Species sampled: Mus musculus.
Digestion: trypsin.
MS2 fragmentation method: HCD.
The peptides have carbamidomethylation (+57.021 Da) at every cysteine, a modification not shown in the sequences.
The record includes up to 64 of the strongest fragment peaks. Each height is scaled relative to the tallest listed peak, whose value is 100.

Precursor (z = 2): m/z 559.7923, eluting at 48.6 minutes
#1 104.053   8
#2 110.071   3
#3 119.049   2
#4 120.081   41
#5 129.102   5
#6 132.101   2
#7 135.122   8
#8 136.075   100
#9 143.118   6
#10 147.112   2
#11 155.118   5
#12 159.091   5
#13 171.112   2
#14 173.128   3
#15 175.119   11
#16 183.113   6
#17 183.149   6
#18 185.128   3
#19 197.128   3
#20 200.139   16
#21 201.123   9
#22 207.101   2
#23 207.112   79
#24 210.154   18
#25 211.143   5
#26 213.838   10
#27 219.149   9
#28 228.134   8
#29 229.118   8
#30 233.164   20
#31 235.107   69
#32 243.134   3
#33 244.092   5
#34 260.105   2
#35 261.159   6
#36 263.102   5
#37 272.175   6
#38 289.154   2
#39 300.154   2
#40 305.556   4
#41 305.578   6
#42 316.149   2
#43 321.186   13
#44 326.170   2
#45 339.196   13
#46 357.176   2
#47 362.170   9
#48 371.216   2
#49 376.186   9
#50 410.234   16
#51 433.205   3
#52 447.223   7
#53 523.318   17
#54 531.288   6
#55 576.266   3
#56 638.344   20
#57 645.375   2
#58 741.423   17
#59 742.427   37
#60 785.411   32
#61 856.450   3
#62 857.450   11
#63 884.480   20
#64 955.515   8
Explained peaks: {"210.154": "y2 +GK(+6.02)", "339.196": "y3 +E", "410.234": "y4 +A", "523.318": "y5 +L", "638.344": "y6 +D", "785.411": "y7 +F", "884.480": "y8 +V", "955.515": "y9 +A", "235.107": "b2 +YA", "135.122": "y1-H2O", "321.186": "y3-H2O", "207.112": "a2", "143.118": "internal-AV-CO", "171.112": "internal-AV", "185.128": "internal-LA", "201.123": "internal-DL-CO", "229.118": "internal-DL", "263.102": "internal-FD", "300.154": "internal-DLA", "362.170": "internal-VFD", "376.186": "internal-FDL", "433.205": "internal-AVFD", "447.223": "internal-FDLA", "120.081": "imm(F)", "136.075": "imm(Y)"}
Putative peptide: YAVFDLAEGK(+6.02)
ID confidence: 99%
Not ruled out: none found
Modified residues: a heavy SILAC label on K10
Mass error: -4.5 ppm
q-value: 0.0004
Precursor neutral mass: 1117.570 Da
Order not shown by the fragments: G9-K10